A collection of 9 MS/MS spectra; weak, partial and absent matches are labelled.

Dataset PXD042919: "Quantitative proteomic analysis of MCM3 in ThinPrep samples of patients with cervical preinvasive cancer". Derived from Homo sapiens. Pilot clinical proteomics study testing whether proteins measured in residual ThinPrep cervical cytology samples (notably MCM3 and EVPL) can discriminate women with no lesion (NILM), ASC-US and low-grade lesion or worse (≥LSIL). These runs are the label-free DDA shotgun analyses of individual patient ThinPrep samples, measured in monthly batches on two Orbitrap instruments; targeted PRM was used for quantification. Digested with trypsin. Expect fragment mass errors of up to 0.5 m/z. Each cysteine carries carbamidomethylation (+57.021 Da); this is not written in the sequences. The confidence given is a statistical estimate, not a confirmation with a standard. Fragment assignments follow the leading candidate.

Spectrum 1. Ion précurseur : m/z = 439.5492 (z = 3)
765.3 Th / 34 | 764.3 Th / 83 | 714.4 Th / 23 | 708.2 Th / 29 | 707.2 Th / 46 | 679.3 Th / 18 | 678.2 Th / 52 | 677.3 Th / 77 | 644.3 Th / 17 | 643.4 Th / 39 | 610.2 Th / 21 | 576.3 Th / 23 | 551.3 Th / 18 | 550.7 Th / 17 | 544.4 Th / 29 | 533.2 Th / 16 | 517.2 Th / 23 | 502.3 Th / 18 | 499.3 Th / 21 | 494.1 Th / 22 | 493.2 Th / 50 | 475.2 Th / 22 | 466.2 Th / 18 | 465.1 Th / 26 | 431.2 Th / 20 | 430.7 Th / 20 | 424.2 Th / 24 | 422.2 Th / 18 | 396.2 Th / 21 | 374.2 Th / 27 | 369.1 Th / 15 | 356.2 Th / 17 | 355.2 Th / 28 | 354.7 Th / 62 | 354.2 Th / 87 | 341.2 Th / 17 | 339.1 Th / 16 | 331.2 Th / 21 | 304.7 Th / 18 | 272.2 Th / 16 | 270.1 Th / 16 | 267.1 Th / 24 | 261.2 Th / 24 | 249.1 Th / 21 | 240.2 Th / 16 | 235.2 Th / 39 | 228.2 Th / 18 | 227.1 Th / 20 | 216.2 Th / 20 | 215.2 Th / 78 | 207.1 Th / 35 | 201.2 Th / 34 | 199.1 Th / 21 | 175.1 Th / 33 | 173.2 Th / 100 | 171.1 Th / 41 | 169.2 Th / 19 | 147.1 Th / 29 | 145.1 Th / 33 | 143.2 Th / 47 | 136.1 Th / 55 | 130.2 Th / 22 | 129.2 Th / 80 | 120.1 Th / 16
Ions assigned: 764.3 [y7] | 677.3 [y6] | 765.3 [y7 13C] | 147.1 [y1] | 517.2 [y10 2+] | 475.2 [y4] | 431.2 [y8 2+] | 341.2 [b4] | 339.1 [y6 2+]
Peptide call: EGPGDPSSDLKSK (confidence 85%)
Share of listed intensity explained: 16%
Backbone bonds with an ion: 7 of 12
Source protein: Zinc finger protein 69 homolog (ZFP69, Q49AA0)

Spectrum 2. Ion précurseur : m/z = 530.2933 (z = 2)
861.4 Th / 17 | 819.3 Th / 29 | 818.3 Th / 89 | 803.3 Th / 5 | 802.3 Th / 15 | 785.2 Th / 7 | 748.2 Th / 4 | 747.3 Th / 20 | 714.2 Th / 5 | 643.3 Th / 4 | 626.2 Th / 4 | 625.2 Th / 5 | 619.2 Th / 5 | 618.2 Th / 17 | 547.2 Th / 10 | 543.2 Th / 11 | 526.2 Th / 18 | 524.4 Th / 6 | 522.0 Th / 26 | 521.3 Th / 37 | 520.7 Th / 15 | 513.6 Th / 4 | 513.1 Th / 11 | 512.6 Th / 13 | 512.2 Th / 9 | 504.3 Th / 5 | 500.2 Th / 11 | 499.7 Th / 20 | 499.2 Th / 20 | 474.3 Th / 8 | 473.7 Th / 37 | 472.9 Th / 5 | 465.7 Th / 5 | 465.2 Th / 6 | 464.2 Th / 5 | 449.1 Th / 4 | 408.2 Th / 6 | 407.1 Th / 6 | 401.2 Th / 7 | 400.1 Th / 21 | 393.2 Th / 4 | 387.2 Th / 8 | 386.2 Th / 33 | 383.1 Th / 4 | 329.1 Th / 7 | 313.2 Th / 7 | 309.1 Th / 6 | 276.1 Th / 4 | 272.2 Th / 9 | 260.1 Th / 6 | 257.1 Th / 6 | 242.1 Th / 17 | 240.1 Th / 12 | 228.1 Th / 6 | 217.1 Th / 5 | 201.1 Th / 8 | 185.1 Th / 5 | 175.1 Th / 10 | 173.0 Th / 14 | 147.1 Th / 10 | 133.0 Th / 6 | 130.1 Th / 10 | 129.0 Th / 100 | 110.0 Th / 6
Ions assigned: 818.3 [y8] | 521.3 [p-H2O 2+] | 473.7 [y9 2+] | 819.3 [y8 13C] | 747.3 [y7] | 618.2 [y6] | 242.1 [b2] | 513.1 [b5] | 175.1 [y1] | 547.2 [y5] | 313.2 [b3] | 228.1 [y2-H2O] | 619.2 [y6 13C] | 748.2 [y7 13C]
Peptide call: LKAEATEAAR (confidence 90%)
Share of listed intensity explained: 35%
Backbone bonds with an ion: 6 of 9
Source protein: Plectin (PLEC, Q15149)

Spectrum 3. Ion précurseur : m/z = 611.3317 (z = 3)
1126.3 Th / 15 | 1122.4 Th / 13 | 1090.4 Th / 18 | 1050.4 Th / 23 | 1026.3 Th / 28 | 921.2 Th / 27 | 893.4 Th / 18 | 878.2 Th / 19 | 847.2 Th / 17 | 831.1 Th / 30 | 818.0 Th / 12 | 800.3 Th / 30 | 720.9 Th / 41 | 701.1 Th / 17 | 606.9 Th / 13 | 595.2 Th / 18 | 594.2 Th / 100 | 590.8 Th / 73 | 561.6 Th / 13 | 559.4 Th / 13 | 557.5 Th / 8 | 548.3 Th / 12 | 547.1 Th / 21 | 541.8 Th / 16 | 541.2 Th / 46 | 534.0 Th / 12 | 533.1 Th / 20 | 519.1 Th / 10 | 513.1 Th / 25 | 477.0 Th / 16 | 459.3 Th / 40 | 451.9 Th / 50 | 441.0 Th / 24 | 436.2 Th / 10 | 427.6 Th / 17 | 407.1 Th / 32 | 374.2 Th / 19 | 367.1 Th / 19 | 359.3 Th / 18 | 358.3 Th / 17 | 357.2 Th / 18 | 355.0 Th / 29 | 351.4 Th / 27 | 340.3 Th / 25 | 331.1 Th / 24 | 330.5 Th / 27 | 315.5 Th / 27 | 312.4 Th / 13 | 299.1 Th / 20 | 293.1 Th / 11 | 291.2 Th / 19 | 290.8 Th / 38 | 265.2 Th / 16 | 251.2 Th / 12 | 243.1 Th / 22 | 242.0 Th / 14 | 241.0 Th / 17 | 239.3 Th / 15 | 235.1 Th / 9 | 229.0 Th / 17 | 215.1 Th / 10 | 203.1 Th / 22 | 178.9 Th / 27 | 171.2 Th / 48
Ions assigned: nothing assigned
Peptide call: not identified

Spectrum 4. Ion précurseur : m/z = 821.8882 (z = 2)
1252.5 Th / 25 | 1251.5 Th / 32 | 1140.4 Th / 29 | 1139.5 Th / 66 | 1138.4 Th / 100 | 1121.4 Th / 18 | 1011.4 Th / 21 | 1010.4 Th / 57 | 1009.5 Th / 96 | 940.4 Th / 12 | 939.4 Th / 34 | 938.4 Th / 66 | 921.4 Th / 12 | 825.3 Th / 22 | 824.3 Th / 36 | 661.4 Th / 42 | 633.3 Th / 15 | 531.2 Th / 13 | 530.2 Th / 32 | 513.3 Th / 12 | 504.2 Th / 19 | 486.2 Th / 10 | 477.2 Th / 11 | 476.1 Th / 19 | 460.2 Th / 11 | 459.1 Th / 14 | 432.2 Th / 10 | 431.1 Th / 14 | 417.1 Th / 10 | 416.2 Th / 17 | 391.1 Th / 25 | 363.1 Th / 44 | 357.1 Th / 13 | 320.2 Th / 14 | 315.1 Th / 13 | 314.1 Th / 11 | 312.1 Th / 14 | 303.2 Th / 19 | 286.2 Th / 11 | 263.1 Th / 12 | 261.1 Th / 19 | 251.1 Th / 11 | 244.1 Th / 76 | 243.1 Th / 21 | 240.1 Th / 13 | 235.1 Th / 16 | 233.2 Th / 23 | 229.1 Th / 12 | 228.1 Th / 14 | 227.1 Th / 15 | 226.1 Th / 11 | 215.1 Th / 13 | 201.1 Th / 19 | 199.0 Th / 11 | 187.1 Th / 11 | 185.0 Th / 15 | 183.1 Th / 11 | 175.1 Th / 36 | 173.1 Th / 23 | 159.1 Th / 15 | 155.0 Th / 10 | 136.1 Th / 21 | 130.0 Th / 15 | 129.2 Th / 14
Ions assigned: nothing assigned
Peptide call: no confident match

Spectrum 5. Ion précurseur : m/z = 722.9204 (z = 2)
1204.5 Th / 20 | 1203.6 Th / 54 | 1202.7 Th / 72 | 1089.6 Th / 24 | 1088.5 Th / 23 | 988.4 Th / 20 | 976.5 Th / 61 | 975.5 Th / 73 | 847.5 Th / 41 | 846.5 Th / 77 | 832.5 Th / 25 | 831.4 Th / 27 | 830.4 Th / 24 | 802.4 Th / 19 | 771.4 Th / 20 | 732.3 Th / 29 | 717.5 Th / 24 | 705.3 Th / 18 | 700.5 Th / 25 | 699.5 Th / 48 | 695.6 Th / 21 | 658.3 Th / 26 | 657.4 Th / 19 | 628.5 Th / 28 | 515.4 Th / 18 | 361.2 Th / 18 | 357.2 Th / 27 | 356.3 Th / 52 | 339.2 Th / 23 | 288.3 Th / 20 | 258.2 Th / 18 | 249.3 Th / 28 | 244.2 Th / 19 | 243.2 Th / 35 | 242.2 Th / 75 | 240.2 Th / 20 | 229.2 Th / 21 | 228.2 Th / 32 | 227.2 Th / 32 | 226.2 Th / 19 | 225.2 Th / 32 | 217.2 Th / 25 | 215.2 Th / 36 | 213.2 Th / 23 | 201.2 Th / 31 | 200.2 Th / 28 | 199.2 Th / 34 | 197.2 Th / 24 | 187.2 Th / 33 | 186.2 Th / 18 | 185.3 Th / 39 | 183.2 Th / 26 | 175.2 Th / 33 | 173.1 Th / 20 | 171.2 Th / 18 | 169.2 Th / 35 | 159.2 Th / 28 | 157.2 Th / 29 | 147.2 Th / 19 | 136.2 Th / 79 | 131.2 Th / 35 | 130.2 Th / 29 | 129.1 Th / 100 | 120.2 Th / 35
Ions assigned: nothing assigned
Peptide call: no confident match

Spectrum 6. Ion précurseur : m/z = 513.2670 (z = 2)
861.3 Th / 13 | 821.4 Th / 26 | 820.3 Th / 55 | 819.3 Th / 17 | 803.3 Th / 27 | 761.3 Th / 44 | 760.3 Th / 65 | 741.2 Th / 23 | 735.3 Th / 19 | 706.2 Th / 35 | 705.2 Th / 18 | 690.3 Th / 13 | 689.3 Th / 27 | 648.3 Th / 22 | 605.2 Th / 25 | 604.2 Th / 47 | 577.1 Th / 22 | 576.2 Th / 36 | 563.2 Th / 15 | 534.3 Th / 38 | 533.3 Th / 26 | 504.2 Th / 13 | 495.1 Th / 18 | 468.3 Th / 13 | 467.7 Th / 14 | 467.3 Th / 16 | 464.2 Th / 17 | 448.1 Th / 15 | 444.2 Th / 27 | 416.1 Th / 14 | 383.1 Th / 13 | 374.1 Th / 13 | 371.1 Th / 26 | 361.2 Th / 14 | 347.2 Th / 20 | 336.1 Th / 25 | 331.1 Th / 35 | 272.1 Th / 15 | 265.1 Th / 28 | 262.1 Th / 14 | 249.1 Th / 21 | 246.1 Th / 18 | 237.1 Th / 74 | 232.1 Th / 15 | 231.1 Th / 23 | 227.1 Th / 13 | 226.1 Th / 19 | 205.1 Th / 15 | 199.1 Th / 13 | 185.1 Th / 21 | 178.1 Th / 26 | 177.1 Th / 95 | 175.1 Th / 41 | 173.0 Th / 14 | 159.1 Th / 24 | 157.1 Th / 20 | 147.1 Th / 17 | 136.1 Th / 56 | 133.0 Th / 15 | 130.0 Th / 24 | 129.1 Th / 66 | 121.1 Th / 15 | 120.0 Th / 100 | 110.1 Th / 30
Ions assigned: nothing assigned
Peptide call: not identified

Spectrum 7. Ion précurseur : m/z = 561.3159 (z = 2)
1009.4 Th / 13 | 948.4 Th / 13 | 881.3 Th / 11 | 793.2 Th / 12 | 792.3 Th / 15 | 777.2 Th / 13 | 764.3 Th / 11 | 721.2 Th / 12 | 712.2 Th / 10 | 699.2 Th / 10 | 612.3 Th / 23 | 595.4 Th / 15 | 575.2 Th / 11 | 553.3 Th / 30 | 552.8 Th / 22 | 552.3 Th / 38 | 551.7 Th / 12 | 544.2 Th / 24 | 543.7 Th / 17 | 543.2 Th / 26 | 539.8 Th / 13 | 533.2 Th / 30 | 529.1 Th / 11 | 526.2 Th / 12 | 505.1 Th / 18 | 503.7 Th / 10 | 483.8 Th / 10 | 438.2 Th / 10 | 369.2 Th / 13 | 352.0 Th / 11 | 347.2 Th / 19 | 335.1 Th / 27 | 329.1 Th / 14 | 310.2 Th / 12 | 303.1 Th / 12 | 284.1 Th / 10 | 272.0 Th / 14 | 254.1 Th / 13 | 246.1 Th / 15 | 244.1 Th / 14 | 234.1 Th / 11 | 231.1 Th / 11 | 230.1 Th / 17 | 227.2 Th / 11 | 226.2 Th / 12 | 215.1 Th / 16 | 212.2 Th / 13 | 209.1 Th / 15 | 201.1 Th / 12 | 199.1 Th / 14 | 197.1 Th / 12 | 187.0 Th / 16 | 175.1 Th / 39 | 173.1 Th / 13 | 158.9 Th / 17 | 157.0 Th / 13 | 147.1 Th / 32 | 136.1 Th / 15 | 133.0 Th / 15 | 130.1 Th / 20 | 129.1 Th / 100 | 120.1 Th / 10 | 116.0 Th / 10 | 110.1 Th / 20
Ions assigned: nothing assigned
Peptide call: no reliable match

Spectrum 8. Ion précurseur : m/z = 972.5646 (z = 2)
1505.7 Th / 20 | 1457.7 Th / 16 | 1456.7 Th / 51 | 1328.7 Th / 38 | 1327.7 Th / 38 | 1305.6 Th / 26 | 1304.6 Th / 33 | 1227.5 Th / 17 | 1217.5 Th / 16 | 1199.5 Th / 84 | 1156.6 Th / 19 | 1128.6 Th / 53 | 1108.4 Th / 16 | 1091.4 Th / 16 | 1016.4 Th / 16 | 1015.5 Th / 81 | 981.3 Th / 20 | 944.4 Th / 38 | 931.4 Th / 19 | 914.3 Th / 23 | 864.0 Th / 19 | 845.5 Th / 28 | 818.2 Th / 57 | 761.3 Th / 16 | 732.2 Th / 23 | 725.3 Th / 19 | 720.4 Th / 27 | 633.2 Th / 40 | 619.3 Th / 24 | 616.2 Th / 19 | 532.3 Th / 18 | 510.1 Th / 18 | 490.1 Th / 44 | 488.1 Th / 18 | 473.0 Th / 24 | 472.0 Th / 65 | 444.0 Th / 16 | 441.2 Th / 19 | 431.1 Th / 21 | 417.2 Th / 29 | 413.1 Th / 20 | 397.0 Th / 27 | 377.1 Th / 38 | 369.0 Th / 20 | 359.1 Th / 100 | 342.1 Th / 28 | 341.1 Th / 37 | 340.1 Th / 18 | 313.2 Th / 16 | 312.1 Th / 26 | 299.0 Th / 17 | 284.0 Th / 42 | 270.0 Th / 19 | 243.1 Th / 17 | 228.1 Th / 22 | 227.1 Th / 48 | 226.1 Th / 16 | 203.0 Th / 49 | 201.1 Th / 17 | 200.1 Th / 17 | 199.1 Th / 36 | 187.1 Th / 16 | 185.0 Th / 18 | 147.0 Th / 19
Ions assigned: 227.1 [b2] | 199.1 [a2] | 1304.6 [y11] | 720.4 [b7-NH3] | 1305.6 [y11 13C] | 312.1 [a3] | 1505.7 [y13] | 147.0 [y1] | 340.1 [b3] | 1108.4 [y9]
Peptide call: LLIVSNPVDILTYVAWK (confidence 40%)

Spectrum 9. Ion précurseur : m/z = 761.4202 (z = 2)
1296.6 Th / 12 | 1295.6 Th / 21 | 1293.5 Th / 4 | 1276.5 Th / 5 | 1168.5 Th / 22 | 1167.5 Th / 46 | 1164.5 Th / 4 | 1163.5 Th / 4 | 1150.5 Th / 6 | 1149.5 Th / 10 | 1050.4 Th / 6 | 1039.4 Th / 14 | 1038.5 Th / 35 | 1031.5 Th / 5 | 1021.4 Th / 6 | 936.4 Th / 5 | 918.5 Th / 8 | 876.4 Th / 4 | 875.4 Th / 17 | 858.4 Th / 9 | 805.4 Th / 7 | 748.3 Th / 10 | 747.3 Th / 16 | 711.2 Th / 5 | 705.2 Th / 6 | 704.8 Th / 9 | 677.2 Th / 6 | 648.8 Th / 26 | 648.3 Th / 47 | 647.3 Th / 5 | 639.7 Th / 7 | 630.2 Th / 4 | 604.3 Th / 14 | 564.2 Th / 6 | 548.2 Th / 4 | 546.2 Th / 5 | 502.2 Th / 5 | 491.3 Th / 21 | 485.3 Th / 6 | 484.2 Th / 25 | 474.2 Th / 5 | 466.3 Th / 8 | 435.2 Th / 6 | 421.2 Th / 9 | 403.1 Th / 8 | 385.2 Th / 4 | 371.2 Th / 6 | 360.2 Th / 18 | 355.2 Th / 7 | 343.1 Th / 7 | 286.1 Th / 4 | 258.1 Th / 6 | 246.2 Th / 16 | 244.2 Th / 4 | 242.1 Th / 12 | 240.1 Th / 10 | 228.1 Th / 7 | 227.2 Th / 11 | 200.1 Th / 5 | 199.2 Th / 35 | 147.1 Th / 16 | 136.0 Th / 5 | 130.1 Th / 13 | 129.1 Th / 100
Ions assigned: 129.1 [y1-H2O] | 747.3 [y7] | 147.1 [y1] | 227.2 [y2-NH3] | 748.3 [y7 13C] | 858.4 [y8-H2O] | 136.0 [imm Y] | 244.2 [y2]
Peptide call: KYLLKEDM(ox)AGIPK (confidence 45%) / IIGANMRTYLLEK (confidence 15%)
More than one sequence is compatible with the scan.